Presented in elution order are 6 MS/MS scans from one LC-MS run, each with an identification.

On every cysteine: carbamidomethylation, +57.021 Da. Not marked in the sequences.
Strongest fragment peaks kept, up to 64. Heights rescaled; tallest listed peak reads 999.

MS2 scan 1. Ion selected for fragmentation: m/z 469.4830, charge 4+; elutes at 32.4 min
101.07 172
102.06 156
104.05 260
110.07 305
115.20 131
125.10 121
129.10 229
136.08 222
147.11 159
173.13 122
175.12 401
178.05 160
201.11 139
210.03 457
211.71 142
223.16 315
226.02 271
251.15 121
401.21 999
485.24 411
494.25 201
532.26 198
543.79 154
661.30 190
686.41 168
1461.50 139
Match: YKDHQTLTVQEMPER
Posterior probability: 90%
Chemical formula: C80H127N23O27S; Precursor error: +1.9 ppm
Peak labels:
  101.07 immonium Q
  102.06 immonium E
  104.05 immonium M
  110.07 immonium H
  136.08 immonium Y
  175.12 y1+
  201.11 y3++
  401.21 y3+
  485.24 b8-H2O++
  494.25 b8++
  532.26 y4+
  543.79 b9++
  661.30 y5+

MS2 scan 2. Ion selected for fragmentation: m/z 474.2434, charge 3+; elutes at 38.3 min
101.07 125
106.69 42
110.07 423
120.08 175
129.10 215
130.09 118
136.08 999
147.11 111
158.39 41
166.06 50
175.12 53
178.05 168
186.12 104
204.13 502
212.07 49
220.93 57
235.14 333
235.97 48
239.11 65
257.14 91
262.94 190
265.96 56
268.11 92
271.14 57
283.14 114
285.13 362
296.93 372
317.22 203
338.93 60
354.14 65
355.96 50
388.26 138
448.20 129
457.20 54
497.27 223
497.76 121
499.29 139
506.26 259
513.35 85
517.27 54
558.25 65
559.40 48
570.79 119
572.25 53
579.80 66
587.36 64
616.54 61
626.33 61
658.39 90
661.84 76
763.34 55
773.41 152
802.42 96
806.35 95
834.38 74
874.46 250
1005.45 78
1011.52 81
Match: VYFHTDAAQALGK
Posterior probability: 99%
Chemical formula: C65H97N17O19; Precursor error: -4.4 ppm
Peak labels:
  101.07 immonium Q
  110.07 immonium H
  120.08 immonium F
  129.10 y1-H2O+
  130.09 y1-NH3+
  136.08 immonium Y
  147.11 y1+
  186.12 y2-H2O+
  204.13 y2+
  235.14 a2+
  239.11 int HT
  257.14 int FH-CO
  271.14 int AAQ
  285.13 int FH
  317.22 y3+
  354.14 int HTD
  388.26 y4+
  448.20 int YFH
  497.27 y10-H2O++
  497.76 y10-NH3++
  499.29 y5-NH3+
  506.26 y10++
  570.79 y11-H2O++
  579.80 y11++
  587.36 y6+
  658.39 y7+
  763.34 b6+
  773.41 y8+
  834.38 b7+
  874.46 y9+
  1011.52 y10+

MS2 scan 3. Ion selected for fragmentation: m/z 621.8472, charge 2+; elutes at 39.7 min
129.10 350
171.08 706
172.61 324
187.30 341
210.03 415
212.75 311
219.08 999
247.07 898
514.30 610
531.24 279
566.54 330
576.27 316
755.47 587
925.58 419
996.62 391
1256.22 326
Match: DMAGLLKPQAAK
Posterior probability: 90%
Chemical formula: C54H95N15O16S; Precursor error: -0.3 ppm
Peak labels:
  129.10 y1-H2O+
  219.08 a2+
  247.07 b2+
  514.30 y5+
  755.47 y7+
  925.58 y9+
  996.62 y10+

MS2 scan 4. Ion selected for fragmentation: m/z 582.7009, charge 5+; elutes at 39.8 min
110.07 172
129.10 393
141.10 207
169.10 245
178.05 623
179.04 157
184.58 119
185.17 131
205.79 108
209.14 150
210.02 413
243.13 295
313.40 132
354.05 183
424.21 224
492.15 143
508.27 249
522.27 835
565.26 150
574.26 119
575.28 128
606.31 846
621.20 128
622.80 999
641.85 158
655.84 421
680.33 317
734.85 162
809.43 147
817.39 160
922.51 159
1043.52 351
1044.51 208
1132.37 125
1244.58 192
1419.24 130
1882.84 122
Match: HVIDSHSAPVPAVLEIPSKDHPYDASK
Posterior probability: 90%
Chemical formula: C130H201N35O41; Precursor error: -1.3 ppm
Peak labels:
  110.07 immonium H
  129.10 y1-H2O+
  141.10 int AP-CO
  169.10 int AP
  209.14 a2+
  243.13 int LE
  424.21 b8++
  522.27 b10++
  565.26 y5-H2O+
  606.31 b12++
  622.80 y11++
  655.84 b13++
  680.33 y6+
  734.85 y13-H2O++
  817.39 y7+
  1043.52 b10+
  1244.58 y11+

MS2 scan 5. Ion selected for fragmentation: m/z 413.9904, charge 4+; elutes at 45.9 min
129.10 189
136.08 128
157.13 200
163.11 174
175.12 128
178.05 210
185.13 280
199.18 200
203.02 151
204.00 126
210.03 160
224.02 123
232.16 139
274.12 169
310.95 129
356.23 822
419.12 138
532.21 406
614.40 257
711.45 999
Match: ICEEIAIIPTKPLR
Posterior probability: 90%
Chemical formula: C74H129N19O21S; Precursor error: -0.4 ppm
Peak labels:
  157.13 int IA-CO
  175.12 y1+
  185.13 int IA
  274.12 b2+
  356.23 y6++
  419.12 int CEE
  532.21 b4+
  614.40 y5+
  711.45 y6+

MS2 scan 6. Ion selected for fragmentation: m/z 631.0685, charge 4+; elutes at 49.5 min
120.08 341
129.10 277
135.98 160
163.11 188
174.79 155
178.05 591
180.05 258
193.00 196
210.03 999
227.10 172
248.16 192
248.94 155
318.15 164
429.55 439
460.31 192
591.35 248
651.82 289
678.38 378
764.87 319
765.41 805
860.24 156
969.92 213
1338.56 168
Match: VSYKGEDKTFFPEEVSSMVLTK
Posterior probability: 90%
Chemical formula: C114H177N25O37S; Precursor error: -0.4 ppm
Peak labels:
  120.08 immonium F
  129.10 y1-H2O+
  248.16 y2+
  460.31 y4+
  591.35 y5+
  651.82 b11++
  678.38 y6+
  764.87 b13++
  765.41 y7+

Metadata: enzyme=trypsin. Instrument = Q Exactive; fragmentation = HCD.